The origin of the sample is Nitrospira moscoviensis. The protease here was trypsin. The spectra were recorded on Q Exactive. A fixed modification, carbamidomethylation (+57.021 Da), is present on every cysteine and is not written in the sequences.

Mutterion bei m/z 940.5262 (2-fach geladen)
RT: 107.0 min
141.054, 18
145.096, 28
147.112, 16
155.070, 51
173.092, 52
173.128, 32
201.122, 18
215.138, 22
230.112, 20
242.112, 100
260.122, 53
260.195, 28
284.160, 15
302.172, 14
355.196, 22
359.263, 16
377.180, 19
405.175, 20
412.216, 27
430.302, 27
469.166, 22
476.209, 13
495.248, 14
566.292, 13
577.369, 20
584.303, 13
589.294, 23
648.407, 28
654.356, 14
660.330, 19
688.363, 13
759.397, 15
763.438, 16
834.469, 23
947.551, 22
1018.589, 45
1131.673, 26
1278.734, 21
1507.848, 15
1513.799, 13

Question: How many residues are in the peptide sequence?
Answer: Peptide length = 19 residues.

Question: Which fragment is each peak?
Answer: a2 = 145.096; y1 = 147.112; b2 = 173.092; int. SI-CO = 173.128; int. SI = 201.122; int. IT = 215.138; int. TGA = 230.112; b3-H2O = 242.112; b3 = 260.122; y2 = 260.195; int. SIT-H2O = 284.160; int. SIT = 302.172; b4-H2O = 355.196; y3 = 359.263; int. TGAF = 377.180; int. ADAF = 405.175; y4 = 430.302; y5 = 577.369; b7-H2O = 584.303; y6 = 648.407; y7 = 763.438; y8 = 834.469; y9 = 947.551; y10 = 1018.589; y11 = 1131.673; y12 = 1278.734; y15 = 1507.848

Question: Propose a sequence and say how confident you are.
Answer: TASITGAFIALADAFAVLK
Confidence in the match: very high, 99%

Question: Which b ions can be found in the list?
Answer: b2 and b3.

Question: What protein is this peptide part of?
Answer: Ribonuclease PH (rph, A0A0K2GCU8), residues 134 to 152.

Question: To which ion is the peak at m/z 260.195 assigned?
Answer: The identity of the m/z 260.195 peak is y2: the last 2 residues (LK), charge 1+.